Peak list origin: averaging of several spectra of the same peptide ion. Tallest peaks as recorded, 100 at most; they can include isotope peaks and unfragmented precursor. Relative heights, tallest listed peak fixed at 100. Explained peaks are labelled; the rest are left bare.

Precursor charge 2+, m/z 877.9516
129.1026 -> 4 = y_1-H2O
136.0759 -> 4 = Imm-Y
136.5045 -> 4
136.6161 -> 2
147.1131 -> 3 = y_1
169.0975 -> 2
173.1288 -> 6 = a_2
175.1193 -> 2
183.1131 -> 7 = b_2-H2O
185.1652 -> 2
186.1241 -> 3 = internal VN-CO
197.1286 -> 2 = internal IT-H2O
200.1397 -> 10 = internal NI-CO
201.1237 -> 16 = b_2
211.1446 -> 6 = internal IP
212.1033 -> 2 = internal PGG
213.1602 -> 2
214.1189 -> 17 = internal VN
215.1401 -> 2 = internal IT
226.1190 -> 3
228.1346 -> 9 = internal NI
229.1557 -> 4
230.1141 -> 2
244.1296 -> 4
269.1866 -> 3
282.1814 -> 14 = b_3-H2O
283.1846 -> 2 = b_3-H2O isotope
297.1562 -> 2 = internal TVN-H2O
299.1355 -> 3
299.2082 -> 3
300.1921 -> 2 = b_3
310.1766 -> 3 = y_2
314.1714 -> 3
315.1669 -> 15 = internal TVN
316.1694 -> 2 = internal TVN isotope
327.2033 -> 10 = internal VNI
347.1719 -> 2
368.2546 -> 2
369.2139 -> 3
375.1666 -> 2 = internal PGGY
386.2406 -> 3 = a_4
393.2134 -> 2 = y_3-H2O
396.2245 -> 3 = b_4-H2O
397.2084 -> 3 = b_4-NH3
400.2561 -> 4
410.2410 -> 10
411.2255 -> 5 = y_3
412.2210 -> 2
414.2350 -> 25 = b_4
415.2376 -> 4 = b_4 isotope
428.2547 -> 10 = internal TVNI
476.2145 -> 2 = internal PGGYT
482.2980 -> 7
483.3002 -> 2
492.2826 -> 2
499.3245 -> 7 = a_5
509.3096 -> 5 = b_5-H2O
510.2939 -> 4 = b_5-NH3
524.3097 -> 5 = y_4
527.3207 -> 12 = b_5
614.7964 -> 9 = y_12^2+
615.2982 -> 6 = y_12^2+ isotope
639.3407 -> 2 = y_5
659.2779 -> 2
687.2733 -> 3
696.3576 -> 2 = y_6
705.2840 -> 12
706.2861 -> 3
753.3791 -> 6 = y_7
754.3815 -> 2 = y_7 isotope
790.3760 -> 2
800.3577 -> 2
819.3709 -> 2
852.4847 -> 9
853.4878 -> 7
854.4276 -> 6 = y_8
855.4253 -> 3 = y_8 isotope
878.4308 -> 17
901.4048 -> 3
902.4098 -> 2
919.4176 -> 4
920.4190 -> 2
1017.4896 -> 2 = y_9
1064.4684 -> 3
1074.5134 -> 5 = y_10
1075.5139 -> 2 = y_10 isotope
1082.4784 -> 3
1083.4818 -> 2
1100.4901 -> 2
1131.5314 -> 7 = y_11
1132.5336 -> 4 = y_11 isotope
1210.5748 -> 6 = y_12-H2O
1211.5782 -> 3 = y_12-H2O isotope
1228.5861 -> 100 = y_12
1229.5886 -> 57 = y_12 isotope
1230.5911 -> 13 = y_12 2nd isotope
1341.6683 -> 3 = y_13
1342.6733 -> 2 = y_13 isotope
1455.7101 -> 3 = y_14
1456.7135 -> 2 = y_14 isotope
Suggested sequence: VTVNIPGGYTGGDITYK (99%)
Formula: C79H123N19O26; Matched intensity: 76%; Bonds covered: 15 of 16; Stretches of unproven order: V1-T2

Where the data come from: Sample origin: Escherichia coli. Fragmentation technique: HCD.